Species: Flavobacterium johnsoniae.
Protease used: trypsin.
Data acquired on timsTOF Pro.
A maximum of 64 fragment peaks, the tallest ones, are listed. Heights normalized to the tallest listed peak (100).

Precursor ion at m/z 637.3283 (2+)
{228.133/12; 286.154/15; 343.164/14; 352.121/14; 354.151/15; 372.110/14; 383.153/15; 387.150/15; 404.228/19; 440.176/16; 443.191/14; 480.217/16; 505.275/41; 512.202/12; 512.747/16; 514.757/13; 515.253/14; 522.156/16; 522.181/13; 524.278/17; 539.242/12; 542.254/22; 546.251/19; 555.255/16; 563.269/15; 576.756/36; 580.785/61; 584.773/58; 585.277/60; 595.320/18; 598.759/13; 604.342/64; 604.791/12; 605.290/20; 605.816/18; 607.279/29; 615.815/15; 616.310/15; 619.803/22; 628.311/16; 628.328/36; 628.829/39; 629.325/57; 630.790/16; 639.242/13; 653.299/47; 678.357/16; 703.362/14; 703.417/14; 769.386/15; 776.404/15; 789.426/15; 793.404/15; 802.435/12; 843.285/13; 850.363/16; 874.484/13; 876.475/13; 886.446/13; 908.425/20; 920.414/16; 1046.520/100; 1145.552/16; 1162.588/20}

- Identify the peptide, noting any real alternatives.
  - INGN[Deamidated]GNVVTQTR | 95%

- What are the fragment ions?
  228.133 → b2
383.153 → b4-NH3
404.228 → y3
440.176 → b5-NH3
505.275 → y4
514.757 → y10-H2O^2
515.253 → y10-NH3^2
580.785 → y11^2
604.342 → y5
628.328 → precursor-H2O^2
628.829 → precursor-H2O^2 isotope
629.325 → precursor-H2O^2 2nd isotope
653.299 → b7-NH3
703.417 → y6
769.386 → b8
874.484 → y8
1046.520 → y10

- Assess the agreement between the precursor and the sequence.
  Expected m/z 637.3284; deviation -0.1 ppm.

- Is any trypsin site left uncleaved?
  No missed sites.